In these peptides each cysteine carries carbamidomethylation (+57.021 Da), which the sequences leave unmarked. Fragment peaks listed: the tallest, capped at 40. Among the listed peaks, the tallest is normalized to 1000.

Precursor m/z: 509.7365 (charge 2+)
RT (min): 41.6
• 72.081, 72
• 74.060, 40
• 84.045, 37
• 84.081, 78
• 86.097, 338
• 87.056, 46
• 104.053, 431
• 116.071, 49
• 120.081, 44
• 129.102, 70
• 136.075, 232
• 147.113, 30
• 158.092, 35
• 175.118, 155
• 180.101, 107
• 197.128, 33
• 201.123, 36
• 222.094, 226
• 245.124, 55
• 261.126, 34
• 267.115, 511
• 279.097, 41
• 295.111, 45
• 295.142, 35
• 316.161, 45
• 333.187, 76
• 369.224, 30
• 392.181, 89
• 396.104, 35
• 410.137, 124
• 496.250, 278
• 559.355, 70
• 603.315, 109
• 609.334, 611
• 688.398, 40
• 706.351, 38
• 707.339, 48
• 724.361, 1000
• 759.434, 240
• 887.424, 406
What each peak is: 86.097 [imm L/I], 104.053 [imm M], 136.075 [imm Y], 158.092 [y1-NH3], 175.118 [y1], 245.124 [y2-NH3], 267.115 [a2], 279.097 [int YD], 295.111 [b2], 316.161 [y3-NH3], 333.187 [y3], 392.181 [int YDL], 410.137 [b3], 496.250 [y4], 609.334 [y5], 706.351 [y6-H2O], 707.339 [y6-NH3], 724.361 [y6], 887.424 [y7]
Likeliest peptide: MYDLYASR
Conf.: near certain
Lower-ranked matches: none
Backbone bonds with an ion: 6 of 7 | Protein match: Succinate dehydrogenase [ubiquinone] flavoprotein subunit, mitochondrial (G4LY63) | Taxon: Schistosoma mansoni | Precursor neutral mass: 1017.458 Da

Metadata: The specimen is from Schistosoma mansoni. The protease used was trypsin. Note that the instrument was Q Exactive HF.